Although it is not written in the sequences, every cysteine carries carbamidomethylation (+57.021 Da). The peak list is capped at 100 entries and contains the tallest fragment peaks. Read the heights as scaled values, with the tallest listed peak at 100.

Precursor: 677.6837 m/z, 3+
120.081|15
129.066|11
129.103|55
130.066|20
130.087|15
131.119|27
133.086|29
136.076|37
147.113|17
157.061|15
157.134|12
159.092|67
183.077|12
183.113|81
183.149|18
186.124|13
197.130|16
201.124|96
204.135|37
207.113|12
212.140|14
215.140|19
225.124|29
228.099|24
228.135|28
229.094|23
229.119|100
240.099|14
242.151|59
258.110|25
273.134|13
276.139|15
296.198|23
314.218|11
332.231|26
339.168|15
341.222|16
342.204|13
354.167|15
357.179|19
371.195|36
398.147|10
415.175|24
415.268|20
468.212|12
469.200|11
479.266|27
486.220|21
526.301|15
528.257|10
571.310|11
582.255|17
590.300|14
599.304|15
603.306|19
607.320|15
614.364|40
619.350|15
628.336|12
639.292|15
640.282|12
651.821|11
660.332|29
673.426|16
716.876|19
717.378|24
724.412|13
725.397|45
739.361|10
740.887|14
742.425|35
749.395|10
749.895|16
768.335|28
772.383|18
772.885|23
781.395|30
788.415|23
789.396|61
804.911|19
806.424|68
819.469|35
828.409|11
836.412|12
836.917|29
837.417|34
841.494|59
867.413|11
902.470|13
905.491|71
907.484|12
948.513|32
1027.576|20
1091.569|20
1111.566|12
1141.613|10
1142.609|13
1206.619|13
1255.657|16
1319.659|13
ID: LDLQEINNWVQAQM(+15.99)KGK
Probability: 0.99
Close rivals: none close
Formula: C88H143N25O28S | Error: +1.8 ppm | Intensity explained: 57% | Bond coverage: 14 of 16 | From protein: Pigment epithelium-derived factor (SERPINF1, P36955) | Taxon: Homo sapiens | Precursor neutral mass: 2030.029 Da
Peak identities:
147.11,y1
204.14,y2
332.23,y3
479.27,y4
607.32,y5
806.42,y7
905.49,y8
1091.57,y9
603.31,y10²⁺
1319.66,y11
660.33,y11²⁺
716.88,y12²⁺
781.40,y13²⁺
229.12,b2
342.20,b3
599.30,b5
129.10,y1-H2O
130.09,y1-NH3
186.12,y2-H2O
314.22,y3-H2O
415.27,y4-CH4SO
590.30,y5-NH3
614.36,y6-CH4SO
742.43,y7-CH4SO
789.40,y7-NH3
841.49,y8-CH4SO
1027.58,y9-CH4SO
1141.61,y10-CH4SO
1255.66,y11-CH4SO
628.34,y11-CH4SO²⁺
651.82,y11-NH3²⁺
749.40,y13-CH4SO²⁺
772.38,y13-H2O²⁺
772.89,y13-NH3²⁺
836.41,y14-H2O²⁺
836.92,y14-NH3²⁺
201.12,a2
571.31,a5
357.18,internal DLQ
371.20,internal LQE
415.18,internal NNW
486.22,internal DLQE
528.26,internal INNW
159.09,immonium W
717.38,y12²⁺+i
749.90,y13-CH4SO²⁺+i
837.42,y14-NH3²⁺+i
1142.61,y10-CH4SO+i

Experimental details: The analysed material came from Homo sapiens. Cleavage enzyme: trypsin. For these spectra the fragmentation method was HCD.